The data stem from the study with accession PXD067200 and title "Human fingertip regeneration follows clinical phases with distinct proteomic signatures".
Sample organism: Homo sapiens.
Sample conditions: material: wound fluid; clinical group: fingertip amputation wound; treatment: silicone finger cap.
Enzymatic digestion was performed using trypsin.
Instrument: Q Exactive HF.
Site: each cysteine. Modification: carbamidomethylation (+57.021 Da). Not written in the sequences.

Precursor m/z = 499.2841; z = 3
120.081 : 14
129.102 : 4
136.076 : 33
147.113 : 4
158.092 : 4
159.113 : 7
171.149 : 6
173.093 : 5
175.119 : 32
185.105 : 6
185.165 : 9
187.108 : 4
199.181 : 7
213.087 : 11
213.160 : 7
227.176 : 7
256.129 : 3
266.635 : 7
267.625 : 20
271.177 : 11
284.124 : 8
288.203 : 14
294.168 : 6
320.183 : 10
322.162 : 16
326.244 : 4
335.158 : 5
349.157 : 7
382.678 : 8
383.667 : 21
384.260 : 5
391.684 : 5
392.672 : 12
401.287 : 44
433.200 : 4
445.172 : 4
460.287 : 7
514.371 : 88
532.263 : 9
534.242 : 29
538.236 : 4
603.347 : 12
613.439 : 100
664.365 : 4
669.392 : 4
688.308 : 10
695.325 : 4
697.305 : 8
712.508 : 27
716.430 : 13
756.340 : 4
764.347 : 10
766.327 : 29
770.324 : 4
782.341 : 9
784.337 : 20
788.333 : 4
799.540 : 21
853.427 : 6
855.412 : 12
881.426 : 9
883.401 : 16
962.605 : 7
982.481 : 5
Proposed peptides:
1. (fo)-RHPDYSVVLLLR [fairly confident]
Modified residues: formylation on the N-terminus | Elemental formula: C68H110N20O18 | Calculated mass: 1494.8307 Da | Intensity explained: 77% | Bond coverage: 10 of 11 | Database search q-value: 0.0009 | From protein: Albumin (ALB, P02768) | Protein's organism: Homo sapiens | Order not shown by the fragments: P3-D4
Interpreted peaks: 136.076 (immonium Y), 158.092 (y1-NH3), 159.113 (internal SV-CO), 175.119 (y1), 185.105 (b1), 185.165 (internal VL-CO), 187.108 (internal SV), 199.181 (internal LL-CO), 213.087 (internal PD), 213.160 (internal VL), 227.176 (internal LL), 267.625 (b4++), 271.177 (y2-NH3), 288.203 (y2), 294.168 (a2), 322.162 (b2), 326.244 (internal VLL), 349.157 (b5++), 383.667 (b6-H2O++), 384.260 (y3-NH3), 392.672 (b6++), 401.287 (y3), 433.200 (b7-H2O++), 514.371 (y4), 534.242 (b4), 613.439 (y5), 697.305 (b5), 712.508 (y6), 756.340 (a6), 766.327 (b6-H2O), 784.337 (b6), 799.540 (y7), 855.412 (a7), 883.401 (b7), 962.605 (y8), 982.481 (b8)